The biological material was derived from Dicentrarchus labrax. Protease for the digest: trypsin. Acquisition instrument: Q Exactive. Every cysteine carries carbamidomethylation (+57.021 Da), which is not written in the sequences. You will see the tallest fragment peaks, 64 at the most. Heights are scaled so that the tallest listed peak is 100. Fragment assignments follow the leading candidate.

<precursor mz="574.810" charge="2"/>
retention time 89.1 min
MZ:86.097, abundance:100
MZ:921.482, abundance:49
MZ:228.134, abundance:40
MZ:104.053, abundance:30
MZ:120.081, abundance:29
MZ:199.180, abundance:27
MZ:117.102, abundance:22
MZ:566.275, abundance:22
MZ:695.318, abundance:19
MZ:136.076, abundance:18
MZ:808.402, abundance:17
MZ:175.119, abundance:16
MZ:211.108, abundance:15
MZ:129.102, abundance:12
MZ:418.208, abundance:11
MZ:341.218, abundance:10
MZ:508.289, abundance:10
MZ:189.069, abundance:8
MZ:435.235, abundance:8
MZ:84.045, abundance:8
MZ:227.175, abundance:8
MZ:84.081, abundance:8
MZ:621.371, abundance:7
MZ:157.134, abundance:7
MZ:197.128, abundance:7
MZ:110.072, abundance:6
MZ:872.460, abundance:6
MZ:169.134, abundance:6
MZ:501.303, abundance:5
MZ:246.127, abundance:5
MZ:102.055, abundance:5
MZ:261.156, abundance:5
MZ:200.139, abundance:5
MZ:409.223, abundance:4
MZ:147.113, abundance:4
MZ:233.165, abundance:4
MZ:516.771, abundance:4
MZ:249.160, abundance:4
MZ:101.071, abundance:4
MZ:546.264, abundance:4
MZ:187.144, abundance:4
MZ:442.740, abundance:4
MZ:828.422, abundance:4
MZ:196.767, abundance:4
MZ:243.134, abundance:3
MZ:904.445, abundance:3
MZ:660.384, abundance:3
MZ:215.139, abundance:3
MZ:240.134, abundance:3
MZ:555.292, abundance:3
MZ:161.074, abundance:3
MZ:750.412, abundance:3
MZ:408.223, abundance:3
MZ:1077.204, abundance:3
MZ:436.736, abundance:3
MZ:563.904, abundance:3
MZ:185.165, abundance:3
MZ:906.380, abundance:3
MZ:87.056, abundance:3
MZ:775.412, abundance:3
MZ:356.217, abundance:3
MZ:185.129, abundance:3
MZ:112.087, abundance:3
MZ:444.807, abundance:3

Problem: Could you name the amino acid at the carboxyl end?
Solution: Arginine, symbol R.

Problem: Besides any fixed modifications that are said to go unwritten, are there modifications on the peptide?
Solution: No, there is none to report.

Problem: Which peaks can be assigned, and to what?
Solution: y1 175.119, y3 435.235, y4 566.275, y5 695.318, y6 808.402, y7 921.482, b2 228.134, b3 341.218, y3-NH3 418.208, b2-NH3 211.108, a2 200.139, internal LL-CO 199.180, internal LE-CO 215.139, internal LL 227.175, internal LE 243.134, internal LLE 356.217, Imm-E-H2O 84.045, Imm-L/I 86.097, Imm-Q 101.071, Imm-E 102.055, Imm-M 104.053, Imm-R-NH3 112.087, Imm-Y 136.076

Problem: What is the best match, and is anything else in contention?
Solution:
- VQLLEMPYR, confident

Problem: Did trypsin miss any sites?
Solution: No, none.

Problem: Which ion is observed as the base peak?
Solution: The ion Imm-L/I gives the peak at m/z 86.097; it corresponds to the immonium ion of leucine or isoleucine.

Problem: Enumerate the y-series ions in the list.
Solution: y1, y3, y4, y5, y6 and y7.